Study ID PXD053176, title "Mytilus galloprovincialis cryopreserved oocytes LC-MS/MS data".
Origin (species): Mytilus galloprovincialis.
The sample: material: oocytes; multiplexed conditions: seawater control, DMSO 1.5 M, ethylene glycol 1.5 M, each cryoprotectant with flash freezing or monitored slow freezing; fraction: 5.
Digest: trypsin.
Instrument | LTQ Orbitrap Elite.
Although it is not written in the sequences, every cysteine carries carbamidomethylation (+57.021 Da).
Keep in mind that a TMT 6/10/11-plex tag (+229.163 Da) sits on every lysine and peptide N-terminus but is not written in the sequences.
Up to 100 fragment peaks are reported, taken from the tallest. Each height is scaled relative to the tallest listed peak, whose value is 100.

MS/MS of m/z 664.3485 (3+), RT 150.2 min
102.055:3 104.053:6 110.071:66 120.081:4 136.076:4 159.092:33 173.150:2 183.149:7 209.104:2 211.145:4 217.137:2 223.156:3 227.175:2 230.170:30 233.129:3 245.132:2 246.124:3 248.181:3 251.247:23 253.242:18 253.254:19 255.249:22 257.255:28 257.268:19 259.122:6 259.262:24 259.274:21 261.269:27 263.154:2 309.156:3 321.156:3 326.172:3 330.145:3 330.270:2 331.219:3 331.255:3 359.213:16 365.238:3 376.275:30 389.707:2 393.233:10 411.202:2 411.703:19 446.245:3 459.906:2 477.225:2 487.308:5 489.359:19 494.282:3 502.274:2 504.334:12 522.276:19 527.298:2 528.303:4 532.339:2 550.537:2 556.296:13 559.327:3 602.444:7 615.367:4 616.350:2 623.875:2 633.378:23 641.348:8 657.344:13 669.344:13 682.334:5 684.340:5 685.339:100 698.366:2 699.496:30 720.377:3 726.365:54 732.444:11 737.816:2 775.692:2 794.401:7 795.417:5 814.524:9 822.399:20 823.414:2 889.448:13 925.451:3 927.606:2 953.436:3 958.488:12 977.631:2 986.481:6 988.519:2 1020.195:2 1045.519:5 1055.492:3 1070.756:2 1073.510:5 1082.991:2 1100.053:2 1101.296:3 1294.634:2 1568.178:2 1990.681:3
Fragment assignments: 376.275 y1 +K, 504.334 y2 +Q, 633.378 y3 +E, 732.444 y4 +V, 359.213 b1 +E, 522.276 b2 +Y, 669.344 b3 +F, 726.365 b4 +G, 823.414 b5 +P, 986.481 b6 +Y, 1073.510 b7 +S, 487.308 y2-NH3, 615.367 y3-H2O, 616.350 y3-NH3, 988.519 y6-NH3, 331.219 a1, 494.282 a2, 641.348 a3, 698.366 a4, 958.488 a6, 1045.519 a7, 102.055 imm(E), 120.081 imm(F), 136.076 imm(Y), 159.092 imm(W), 230.170 cleaved tag
Ranking:
1. EYFGPYSWVEQK (0.99)
Formula: C90[13C]8H137N17[15N]2O25
Explained intensity: 32%
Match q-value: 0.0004
From protein: GPR158/179 extracellular domain-containing protein (MGAL_10B008143, A0A8B6F1F9)
Order not fixed by the main ion series: none